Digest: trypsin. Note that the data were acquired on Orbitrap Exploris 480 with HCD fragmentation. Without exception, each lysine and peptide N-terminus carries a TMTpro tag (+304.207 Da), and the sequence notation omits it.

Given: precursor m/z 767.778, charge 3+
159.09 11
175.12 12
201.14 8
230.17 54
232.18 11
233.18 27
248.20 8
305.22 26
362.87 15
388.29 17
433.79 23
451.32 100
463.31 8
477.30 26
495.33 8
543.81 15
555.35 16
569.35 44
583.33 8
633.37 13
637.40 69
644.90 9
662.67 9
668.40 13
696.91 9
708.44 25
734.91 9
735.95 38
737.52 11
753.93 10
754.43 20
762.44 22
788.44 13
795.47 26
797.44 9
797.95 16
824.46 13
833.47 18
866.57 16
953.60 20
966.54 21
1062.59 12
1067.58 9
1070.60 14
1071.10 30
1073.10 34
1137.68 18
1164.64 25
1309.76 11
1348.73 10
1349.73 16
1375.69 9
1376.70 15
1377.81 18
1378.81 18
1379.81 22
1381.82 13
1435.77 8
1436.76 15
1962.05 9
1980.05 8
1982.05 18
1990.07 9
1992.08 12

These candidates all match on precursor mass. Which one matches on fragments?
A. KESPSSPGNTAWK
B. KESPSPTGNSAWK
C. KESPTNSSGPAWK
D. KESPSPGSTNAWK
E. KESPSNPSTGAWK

Chosen: B (KESPSPTGNSAWK). b and y ions matched: 14 for A, 20 for B, 12 for C, 15 for D and 14 for E.

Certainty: 99%
Identified fragments: 451.32 -> y1 +K | 637.40 -> y2 +W | 708.44 -> y3 +A | 795.47 -> y4 +S | 966.54 -> y6 +GN | 1067.58 -> y7 +T | 1164.64 -> y8 +P | 1348.73 -> y10 +PS | 1435.77 -> y11 +S | 737.52 -> b1 +K | 866.57 -> b2 +E | 433.79 -> b2²⁺ | 953.60 -> b3 +S | 477.30 -> b3²⁺ | 1137.68 -> b5 +PS | 569.35 -> b5²⁺ | 668.40 -> b7²⁺ +PT | 696.91 -> b8²⁺ +G | 753.93 -> b9²⁺ +N | 797.44 -> b10²⁺ +S | 788.44 -> b10-H2O²⁺ | 824.46 -> b11-NH3²⁺ | 159.09 -> W immonium | 305.22 -> tag ion | 797.95 -> b10²⁺ 13C | 1349.73 -> y10 13C